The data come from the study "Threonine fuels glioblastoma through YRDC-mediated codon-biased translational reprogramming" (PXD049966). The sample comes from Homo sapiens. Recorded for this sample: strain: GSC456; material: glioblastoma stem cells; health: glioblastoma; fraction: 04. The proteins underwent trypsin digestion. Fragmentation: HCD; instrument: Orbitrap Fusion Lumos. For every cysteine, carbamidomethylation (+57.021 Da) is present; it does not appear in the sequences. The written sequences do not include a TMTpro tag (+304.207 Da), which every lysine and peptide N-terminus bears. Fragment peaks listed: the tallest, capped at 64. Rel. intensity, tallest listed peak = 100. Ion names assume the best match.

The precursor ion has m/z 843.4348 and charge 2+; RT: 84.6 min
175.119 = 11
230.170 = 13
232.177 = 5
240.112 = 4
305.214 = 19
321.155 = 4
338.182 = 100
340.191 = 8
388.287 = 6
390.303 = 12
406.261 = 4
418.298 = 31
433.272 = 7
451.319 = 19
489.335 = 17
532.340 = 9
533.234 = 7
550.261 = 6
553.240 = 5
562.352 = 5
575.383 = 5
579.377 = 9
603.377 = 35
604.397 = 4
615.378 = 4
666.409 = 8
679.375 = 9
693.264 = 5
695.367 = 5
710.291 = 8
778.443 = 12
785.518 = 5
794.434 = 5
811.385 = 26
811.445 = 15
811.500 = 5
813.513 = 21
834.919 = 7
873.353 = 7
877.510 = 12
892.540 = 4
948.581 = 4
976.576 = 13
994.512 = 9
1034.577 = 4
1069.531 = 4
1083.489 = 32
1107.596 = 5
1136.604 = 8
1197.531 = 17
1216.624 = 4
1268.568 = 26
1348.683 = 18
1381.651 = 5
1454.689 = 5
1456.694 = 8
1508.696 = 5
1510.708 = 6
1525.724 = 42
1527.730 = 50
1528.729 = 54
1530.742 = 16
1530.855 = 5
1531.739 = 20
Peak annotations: 175.12 y1 +R, 338.18 y2 +Y, 550.26 y4 +PD, 710.29 y5 +C, 873.35 y6 +Y, 1083.49 y8 +PL, 1197.53 y9 +N, 1268.57 y10 +A, 418.30 b1 +L, 489.34 b2 +A, 603.38 b3 +N, 813.51 b5 +PL, 976.58 b6 +Y, 1136.60 b7 +C, 1348.68 b9 +PD, 321.16 y2-17, 533.23 y4-17, 693.26 y5-17, 1216.62 b8-17, 390.30 a1, 575.38 a3, 785.52 a5, 948.58 a6, 834.92 precursor-17^2, 305.21 tag ion
Leading candidate: LANPLYCPDYR [99%]
Modifications: only the fixed ones | Chemical formula: C70[13C]7H117N17[15N]2O21S | Share of listed intensity explained: 49% | Backbone bonds with an ion: 8 of 10 | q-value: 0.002 | From protein: Cytochrome b-c1 complex subunit 2, mitochondrial (UQCRC2, P22695) | Protein's organism: Homo sapiens | Stretches of unproven order: P4-L5, P8-D9